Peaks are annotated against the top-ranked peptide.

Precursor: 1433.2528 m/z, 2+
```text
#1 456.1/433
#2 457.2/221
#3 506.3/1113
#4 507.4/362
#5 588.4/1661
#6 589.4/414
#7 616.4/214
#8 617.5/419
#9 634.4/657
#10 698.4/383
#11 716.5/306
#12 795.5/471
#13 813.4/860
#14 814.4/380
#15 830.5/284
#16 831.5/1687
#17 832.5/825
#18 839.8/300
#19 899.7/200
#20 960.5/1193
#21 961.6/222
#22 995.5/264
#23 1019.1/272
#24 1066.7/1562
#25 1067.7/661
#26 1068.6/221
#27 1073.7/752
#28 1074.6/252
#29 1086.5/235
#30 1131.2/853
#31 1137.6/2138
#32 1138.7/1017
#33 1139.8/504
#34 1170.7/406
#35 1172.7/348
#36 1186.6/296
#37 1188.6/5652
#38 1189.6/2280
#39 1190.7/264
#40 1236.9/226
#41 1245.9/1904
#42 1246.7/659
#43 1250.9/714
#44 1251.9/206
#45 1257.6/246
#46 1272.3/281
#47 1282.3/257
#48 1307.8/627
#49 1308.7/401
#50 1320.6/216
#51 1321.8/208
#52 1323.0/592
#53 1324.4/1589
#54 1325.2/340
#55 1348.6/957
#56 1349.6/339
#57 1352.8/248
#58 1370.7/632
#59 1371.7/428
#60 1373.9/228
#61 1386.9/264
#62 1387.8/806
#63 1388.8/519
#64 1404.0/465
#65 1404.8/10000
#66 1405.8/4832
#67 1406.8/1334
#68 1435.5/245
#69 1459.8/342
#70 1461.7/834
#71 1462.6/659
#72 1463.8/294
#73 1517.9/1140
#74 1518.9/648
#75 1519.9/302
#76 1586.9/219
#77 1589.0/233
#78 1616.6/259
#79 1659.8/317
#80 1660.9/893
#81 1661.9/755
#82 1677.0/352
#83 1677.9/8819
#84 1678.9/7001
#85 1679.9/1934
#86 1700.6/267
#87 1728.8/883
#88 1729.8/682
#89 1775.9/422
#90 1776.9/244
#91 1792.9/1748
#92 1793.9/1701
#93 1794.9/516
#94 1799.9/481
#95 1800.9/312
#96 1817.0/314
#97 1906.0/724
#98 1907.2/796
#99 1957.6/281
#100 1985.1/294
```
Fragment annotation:
506.3,y4
634.4,y5 +Q
1066.7,y6 +K(+304.21)
1137.6,y7 +A
1250.9,y8 +L
1307.8,y9 +G
1404.8,y10 +P
1517.9,y11 +L
1677.9,y12 +C(+57.02)
1792.9,y13 +D
1906.0,y14 +I
1245.9,y19(2+)
588.4,b3 +(+304.21)-APD
716.5,b4 +Q
831.5,b5 +D
960.5,b6 +E
1073.7,b7 +I
1188.6,b8 +D
1348.6,b9 +C(+57.02)
1461.7,b10 +L
1728.8,b13 +PGL
1799.9,b14 +A
616.4,y5-H2O
1386.9,y10-H2O
1387.8,y10-NH3
1659.8,y12-H2O
1660.9,y12-NH3
1775.9,y13-NH3
698.4,b4-H2O
813.4,b5-H2O
1320.6,a9
507.4,y4 isotope
589.4,b3 isotope
832.5,b5 isotope
961.6,b6 isotope
1067.7,y6 isotope
1074.6,b7 isotope
1138.7,y7 isotope
1189.6,b8 isotope
1251.9,y8 isotope
1308.7,y9 isotope
1349.6,b9 isotope
1388.8,y10-NH3 isotope
1405.8,y10 isotope
1462.6,b10 isotope
1518.9,y11 isotope
1661.9,y12-NH3 isotope
1678.9,y12 isotope
1729.8,b13 isotope
1776.9,y13-NH3 isotope
1793.9,y13 isotope
1800.9,b14 isotope
Call: (+304.21)-APDQDEIDC(+57.02)LPGLAK(+304.21)QPSFR (almost certain, 99%)
Elemental formula: C111[13C]14H201N33[15N]2O39S; Theoretical neutral mass: 2864.4952 Da; Precursor error: -1.4 ppm; Explained intensity: 78%; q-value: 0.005; Termini: one end was not made by the enzyme; Order not fixed by the main ion series: P2-D3, P17-R20

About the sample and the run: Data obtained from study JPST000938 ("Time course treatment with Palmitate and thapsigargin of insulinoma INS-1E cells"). Species: Rattus rattus. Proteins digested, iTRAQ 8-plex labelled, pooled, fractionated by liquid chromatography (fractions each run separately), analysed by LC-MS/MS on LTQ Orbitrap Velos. The sample: material: INS-1E insulinoma cells; strain: INS-1E. Protease used: trypsin. Fragmentation was carried out by CID, with LTQ Orbitrap Velos as the instrument. Fragment m/z values are accurate only to about 0.5.